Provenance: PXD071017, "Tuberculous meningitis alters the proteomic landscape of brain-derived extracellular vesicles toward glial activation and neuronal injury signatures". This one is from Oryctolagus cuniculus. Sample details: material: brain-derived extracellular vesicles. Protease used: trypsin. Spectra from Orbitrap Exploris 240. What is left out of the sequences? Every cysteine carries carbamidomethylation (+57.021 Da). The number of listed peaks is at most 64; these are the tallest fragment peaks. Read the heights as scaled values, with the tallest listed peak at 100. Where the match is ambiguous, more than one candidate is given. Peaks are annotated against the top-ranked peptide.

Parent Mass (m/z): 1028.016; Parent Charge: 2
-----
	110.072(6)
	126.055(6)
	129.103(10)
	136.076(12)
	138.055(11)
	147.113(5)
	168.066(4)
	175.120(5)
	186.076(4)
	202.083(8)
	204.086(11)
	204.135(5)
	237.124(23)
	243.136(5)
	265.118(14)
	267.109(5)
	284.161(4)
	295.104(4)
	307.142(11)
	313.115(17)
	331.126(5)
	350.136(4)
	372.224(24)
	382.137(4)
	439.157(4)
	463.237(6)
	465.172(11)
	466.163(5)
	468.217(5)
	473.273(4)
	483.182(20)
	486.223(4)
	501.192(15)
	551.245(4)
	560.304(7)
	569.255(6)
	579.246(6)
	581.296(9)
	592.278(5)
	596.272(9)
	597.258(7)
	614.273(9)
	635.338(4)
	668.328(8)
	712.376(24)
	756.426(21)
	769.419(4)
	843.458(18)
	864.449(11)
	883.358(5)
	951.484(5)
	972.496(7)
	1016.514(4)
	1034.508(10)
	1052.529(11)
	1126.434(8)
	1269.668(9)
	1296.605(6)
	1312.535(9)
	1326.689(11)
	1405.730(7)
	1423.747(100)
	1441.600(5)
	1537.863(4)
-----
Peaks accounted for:
y1-H2O+ 129.10
y1+ 147.11
int. SN 202.08
y2+ 204.14
int. LE 243.14
int. SPV 284.16
b3-H2O+ 313.12
b3+ 331.13
y4+ 372.22
y5+ 473.27
b5-H2O+ 501.19
y6+ 560.30
int. PGPSLE 581.30
b6-H2O+ 614.27
y13++ 635.34
y15++ 712.38
y8+ 756.43
y9+ 843.46
y10+ 972.50
y13+ 1269.67
y14+ 1326.69
y15-H2O+ 1405.73
y15+ 1423.75
ID: ESNSTLPGPSLESPVSTPAGK
Probability: 0.99
Modifications: none
Molecular formula: C87H143N23O34
Calculated monoisotopic mass: 2054.0168 Da
Bond coverage: 12 of 20
Protein match: Deaminated glutathione amidase (NIT1, G1SHF3)
Species: Oryctolagus cuniculus